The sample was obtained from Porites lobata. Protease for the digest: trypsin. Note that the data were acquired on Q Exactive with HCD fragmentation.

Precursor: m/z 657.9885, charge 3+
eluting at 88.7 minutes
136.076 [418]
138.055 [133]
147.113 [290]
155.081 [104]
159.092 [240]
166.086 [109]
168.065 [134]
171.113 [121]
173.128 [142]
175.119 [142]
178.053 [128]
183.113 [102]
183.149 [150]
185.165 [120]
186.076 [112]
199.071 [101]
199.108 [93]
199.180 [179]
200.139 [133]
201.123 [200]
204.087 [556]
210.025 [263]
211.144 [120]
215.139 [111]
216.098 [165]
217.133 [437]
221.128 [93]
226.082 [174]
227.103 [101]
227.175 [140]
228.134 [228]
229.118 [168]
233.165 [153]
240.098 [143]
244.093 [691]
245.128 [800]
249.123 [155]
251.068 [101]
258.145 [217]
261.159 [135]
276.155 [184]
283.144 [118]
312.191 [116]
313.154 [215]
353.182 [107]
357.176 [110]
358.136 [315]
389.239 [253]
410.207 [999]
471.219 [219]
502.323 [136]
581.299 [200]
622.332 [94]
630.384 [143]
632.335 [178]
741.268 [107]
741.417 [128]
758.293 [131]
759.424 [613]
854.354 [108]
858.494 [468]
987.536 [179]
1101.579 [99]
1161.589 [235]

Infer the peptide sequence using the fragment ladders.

A precursor at m/z 657.9885 with charge 3+ means a neutral mass of 1970.944 Da.

Starting from water plus a proton (19.018), the y series reads from the C-terminus:
y1 147.113: +128.095 = K
y2 276.155: +129.042 = E
y3 389.239: +113.084 = L/I
y4 502.323: +113.084 = L/I
y5 630.384: +128.061 = Q
y6 759.424: +129.040 = E
y7 858.494: +99.070 = V
y8 987.536: +129.042 = E
y9 1101.579: +114.043 = N
Between the last y ion and the whole peptide (MH+): 870.37 = a gap that this step does not resolve

From a start of one proton (1.007), the b ions read from the N-terminal end:
b2 244.093: +243.086 = a mass that would fit D + Q, or E + N, or G + W
b3 358.136: +114.043 = N
b4 471.219: +113.083 = L/I
b? 758.293: +287.074 = a gap that this step does not resolve

Between the cleavages of b 758.293 and y 1101.579, by the precursor mass: 113.09 = L/I

That gives (243.086 Da)NL(287.074 Da)LNEVEQLLEK; these steps do not settle the rest. Any L could be I.

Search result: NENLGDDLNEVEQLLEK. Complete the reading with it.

243.086 = NE (calculated 243.086)
287.074 = GDD (calculated 287.075)
Whole peptide: calculated 1970.943 Da, measured 1970.944.

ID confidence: firm, 99%
Peak assignments: 147.113 -> y1, 216.098 -> a2, 226.082 -> b2-H2O, 244.093 -> b2, 258.145 -> y2-H2O, 276.155 -> y2, 357.176 -> ENL internal, 358.136 -> b3, 389.239 -> y3, 471.219 -> b4, 502.323 -> y4, 630.384 -> y5, 741.268 -> b7-NH3, 741.417 -> y6-H2O, 758.293 -> b7, 759.424 -> y6, 854.354 -> b8-NH3, 858.494 -> y7, 987.536 -> y8, 1101.579 -> y9